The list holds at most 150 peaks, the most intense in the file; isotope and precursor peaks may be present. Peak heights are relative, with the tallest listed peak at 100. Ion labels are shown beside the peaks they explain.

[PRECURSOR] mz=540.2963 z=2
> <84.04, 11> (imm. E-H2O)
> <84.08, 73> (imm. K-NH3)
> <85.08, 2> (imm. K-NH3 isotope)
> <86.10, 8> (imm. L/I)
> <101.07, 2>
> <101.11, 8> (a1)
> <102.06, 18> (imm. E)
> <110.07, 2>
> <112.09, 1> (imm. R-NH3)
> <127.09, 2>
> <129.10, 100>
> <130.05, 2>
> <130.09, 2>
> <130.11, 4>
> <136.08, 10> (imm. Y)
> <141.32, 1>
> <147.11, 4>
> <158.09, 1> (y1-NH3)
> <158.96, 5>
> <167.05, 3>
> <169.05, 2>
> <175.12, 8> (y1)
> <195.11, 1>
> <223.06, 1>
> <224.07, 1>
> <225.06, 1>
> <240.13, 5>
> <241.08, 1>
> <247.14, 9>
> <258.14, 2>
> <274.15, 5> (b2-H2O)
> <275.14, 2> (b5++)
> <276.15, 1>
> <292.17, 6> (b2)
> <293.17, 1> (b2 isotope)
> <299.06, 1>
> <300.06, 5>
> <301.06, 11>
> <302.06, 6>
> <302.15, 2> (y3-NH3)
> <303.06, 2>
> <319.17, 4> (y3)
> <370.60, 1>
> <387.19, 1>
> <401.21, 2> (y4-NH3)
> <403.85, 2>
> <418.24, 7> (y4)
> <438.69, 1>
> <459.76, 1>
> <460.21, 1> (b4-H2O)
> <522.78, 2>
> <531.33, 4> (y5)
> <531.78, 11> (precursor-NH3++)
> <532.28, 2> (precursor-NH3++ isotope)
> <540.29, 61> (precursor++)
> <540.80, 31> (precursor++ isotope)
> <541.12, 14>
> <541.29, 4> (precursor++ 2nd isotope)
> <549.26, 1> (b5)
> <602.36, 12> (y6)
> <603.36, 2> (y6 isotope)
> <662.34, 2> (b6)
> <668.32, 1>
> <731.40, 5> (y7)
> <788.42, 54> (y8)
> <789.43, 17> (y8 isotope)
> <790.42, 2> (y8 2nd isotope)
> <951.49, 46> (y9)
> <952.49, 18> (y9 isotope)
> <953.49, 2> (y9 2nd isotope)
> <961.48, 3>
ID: KYGEALVGSR (very strong, 99%)
Modifications: none | Formula: C47H78N14O15 | Precursor mass error: +0.9 ppm | Intensity explained: 69% | Bond coverage: 8 of 9 | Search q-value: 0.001 | Order not shown by the fragments: G8-S9

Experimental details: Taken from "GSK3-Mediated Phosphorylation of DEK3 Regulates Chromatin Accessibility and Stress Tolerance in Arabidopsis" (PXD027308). The sample material stems from Arabidopsis thaliana. Experimental condition: material: seedling nuclei; time: 10 days old; genotype: DEK3 T313A-GFP (phospho-null); treatment: GFP immunoprecipitation; extract: anti-GFP pull-down of cross-linked nuclear extract. The digestion used trypsin. The peptide ions were fragmented by HCD; the mass spectrometer was Q Exactive.